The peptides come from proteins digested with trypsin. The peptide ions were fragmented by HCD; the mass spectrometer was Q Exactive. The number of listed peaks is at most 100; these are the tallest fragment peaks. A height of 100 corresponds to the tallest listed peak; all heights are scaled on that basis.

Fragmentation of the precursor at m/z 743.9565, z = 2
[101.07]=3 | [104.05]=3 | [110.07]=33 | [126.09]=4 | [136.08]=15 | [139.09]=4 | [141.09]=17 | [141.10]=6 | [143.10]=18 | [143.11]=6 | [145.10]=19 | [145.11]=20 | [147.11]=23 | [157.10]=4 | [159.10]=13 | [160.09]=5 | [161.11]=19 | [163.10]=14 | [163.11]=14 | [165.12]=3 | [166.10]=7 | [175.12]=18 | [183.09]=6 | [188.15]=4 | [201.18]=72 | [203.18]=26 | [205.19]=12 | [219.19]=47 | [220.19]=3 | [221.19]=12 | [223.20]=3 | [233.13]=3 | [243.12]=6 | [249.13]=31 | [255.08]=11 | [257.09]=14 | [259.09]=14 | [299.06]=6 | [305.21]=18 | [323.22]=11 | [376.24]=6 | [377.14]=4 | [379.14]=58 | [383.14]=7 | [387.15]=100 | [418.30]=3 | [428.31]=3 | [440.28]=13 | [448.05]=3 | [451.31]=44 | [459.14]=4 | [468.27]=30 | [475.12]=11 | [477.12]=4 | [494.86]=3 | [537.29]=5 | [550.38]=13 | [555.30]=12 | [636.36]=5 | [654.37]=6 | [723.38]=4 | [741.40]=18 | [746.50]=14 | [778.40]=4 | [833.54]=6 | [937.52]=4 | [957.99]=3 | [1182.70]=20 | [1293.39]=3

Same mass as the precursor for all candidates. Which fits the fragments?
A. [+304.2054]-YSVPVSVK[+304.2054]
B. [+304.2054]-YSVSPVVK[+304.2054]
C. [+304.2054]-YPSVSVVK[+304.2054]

B fits best. The number of matched b and y ions is 7 for A, 9 for B and 4 for C.

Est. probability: 99%
Marked peaks: y1 = 451.31 | b1 = 468.27 | b4 = 741.40 | intact tag = 305.21 | Imm-Y = 136.08 | y4 = 746.50 | y2 = 550.38 | a1 = 440.28 | b2 = 555.30 | y5 = 833.54 | b3 = 654.37 | b2-H2O = 537.29 | b3-H2O = 636.36 | b6 = 937.52